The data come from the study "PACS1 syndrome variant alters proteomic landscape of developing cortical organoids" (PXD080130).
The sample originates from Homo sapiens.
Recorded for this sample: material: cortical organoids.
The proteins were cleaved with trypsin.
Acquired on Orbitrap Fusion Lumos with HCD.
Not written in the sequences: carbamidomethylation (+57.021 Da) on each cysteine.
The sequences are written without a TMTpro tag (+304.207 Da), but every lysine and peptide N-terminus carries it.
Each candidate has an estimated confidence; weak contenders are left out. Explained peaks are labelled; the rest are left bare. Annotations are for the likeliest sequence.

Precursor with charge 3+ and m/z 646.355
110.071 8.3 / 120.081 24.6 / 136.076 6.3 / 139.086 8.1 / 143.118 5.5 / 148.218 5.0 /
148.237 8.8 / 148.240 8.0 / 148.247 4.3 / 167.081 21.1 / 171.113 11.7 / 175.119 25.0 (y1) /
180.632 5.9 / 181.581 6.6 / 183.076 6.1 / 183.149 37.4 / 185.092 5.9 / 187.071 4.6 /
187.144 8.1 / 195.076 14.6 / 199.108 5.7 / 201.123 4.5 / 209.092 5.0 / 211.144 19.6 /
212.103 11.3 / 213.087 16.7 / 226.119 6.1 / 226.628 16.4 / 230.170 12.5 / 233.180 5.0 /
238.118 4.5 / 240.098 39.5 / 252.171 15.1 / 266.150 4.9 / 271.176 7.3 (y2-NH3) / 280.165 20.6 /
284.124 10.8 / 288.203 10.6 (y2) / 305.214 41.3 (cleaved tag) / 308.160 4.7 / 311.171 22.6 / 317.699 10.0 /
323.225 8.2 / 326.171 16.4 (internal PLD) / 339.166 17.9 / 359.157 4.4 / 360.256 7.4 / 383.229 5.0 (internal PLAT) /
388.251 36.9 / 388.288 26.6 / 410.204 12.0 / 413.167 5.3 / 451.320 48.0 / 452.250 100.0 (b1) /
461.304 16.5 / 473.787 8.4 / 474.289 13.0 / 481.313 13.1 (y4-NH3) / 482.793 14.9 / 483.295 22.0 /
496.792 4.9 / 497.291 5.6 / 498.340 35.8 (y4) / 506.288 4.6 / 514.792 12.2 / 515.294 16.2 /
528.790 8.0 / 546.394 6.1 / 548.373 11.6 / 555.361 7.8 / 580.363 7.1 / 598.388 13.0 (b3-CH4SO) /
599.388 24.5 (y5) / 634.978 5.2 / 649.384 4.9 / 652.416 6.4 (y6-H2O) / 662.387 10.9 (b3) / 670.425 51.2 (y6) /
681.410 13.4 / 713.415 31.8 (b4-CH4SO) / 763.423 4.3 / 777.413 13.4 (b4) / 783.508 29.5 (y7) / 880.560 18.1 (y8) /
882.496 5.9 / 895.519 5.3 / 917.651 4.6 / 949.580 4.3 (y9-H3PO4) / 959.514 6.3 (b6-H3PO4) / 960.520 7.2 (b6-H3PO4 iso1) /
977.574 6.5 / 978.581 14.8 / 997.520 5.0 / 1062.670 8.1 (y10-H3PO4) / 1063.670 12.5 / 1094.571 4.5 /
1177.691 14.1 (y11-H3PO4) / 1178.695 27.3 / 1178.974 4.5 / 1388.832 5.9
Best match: M[Oxidation]PLDLS[Phospho]PLATPIIR
Probability correct: 99%
Alternatives: none
Modifications: oxidation on M1 and phosphorylation on S6; Molecular formula: C78[13C]7H147N18[15N]2O26PS; Calculated mass: 1936.0429 Da; Matched intensity: 36%; Cleavages seen: 10 of 13; Protein's organism: Homo sapiens; Measured neutral mass: 1936.043 Da; Order not fixed by the main ion series: P2-L3, L5-S6, P11-I12